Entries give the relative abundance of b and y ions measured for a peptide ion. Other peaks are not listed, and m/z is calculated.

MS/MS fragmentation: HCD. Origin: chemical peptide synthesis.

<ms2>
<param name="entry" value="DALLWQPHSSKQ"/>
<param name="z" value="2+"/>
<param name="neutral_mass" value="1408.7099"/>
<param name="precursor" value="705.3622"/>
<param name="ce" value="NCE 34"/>
<masses>147.076 187.071 275.171 300.155 342.177 362.203 413.239 449.235 499.246 555.788 568.280 586.294 599.319 612.330 632.328 683.347 811.406 961.489 997.485 1048.521 1110.569 1223.653</masses>
<heights>0.127 0.403 0.058 1.000 0.008 0.042 0.218 0.144 0.031 0.039 0.025 0.172 0.071 0.019 0.009 0.909 0.064 0.012 0.318 0.010 0.126 0.011</heights>
<assignment>"y1" "b2" "y2" "b3" "y6 2+" "y3" "b4" "y4" "y8 2+" "y9 2+" "b10 2+" "y5" "b5" "y10 2+" "b11 2+" "y6" "y7" "b8" "y8" "b9" "y9" "y10"</assignment>
</ms2>

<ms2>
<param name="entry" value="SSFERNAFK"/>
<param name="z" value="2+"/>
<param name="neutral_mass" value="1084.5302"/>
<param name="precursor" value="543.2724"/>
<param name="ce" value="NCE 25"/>
<masses>147.113 175.071 294.181 318.185 322.140 361.167 365.218 396.685 451.182 456.240 470.220 479.261 499.756 607.283 635.362 721.326 764.405 792.363 911.473 939.432 998.505</masses>
<heights>0.587 0.143 0.262 0.014 0.024 0.014 0.049 0.138 0.031 0.271 0.043 0.036 0.216 0.047 0.145 0.078 0.083 0.539 0.183 1.000 0.018</heights>
<assignment>"y1" "b2" "y2" "y5 2+" "b3" "b6 2+" "y3" "b7 2+" "b4" "y7 2+" "b8 2+" "y4" "y8 2+" "b5" "y5" "b6" "y6" "b7" "y7" "b8" "y8"</assignment>
</ms2>

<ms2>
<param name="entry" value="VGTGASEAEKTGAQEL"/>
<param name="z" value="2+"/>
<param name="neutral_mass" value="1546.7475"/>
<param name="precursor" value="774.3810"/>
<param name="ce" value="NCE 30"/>
<masses>132.102 157.097 258.145 261.145 315.166 386.203 389.203 473.235 618.309 708.834 746.404 875.447 946.484 1075.527 1159.559 1162.559 1233.596 1287.618 1290.617</masses>
<heights>0.175 0.135 0.187 0.133 0.108 0.124 0.121 0.111 0.142 0.195 0.405 0.433 1.000 0.517 0.314 0.813 0.218 0.185 0.196</heights>
<assignment>"y1" "b2" "b3" "y2" "b4" "b5" "y3" "b6" "y6" "b15 2+" "y7" "y8" "y9" "y10" "b13" "y11" "y12" "b14" "y13"</assignment>
</ms2>

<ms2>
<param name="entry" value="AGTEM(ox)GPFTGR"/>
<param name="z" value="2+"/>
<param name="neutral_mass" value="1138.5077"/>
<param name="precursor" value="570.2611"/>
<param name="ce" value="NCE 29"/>
<masses>129.066 175.119 230.114 232.140 333.188 359.156 391.187 455.708 480.257 506.192 534.743 563.213 577.309 634.331 781.366 807.334 910.409 1011.456</masses>
<heights>0.033 0.109 0.151 0.093 0.142 0.138 0.069 0.065 0.041 0.077 0.048 0.071 0.343 1.000 0.542 0.024 0.185 0.021</heights>
<assignment>"b2" "y1" "b3" "y2" "y3" "b4" "y7 2+" "y8 2+" "y4" "b5" "y10 2+" "b6" "y5" "y6" "y7" "b8" "y8" "y9"</assignment>
</ms2>